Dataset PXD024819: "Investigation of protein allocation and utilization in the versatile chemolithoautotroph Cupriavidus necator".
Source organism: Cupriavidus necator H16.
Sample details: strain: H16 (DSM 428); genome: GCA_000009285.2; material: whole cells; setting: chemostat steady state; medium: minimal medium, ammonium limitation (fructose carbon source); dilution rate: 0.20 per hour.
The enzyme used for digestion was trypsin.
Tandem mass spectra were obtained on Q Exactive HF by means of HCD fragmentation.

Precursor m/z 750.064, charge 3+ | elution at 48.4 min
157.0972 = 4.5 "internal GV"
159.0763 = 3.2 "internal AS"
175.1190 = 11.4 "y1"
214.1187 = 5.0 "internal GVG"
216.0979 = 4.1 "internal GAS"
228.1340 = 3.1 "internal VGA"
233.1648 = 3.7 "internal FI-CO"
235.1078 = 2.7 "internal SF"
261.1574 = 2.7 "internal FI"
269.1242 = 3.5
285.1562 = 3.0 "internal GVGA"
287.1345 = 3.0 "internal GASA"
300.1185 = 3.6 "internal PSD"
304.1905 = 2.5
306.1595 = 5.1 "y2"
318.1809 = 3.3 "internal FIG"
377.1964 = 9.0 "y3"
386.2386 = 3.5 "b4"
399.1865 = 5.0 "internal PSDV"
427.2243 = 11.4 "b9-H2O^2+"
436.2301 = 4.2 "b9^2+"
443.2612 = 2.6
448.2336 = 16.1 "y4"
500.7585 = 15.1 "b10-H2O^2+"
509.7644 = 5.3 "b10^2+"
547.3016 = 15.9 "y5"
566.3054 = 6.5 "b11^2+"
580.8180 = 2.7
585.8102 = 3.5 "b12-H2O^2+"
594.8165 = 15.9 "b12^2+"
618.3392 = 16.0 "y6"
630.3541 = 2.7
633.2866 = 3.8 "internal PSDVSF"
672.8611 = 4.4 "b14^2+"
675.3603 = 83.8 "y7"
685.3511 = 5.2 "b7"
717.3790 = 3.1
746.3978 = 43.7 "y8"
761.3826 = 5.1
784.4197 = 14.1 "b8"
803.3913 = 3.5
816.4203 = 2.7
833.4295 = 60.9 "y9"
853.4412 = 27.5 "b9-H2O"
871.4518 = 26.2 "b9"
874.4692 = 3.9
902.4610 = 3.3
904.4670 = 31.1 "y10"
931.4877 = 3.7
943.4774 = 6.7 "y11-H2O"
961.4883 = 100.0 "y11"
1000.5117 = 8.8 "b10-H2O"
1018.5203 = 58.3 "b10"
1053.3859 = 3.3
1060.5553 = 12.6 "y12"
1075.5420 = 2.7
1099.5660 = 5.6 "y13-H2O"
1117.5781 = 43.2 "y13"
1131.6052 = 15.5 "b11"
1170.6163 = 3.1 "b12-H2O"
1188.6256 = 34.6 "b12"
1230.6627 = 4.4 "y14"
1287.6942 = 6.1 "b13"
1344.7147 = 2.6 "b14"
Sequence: SGLKPSDVSFIGVGASAGAVAAMR [99%]
PTMs: none; Calculated monoisotopic mass: 2247.1682 Da; Share of listed intensity explained: 95%; Source protein: ABC-type transporter, periplasmic component (H16_A2383, Q0K943); Organism: Cupriavidus necator; Measured neutral mass: 2247.170 Da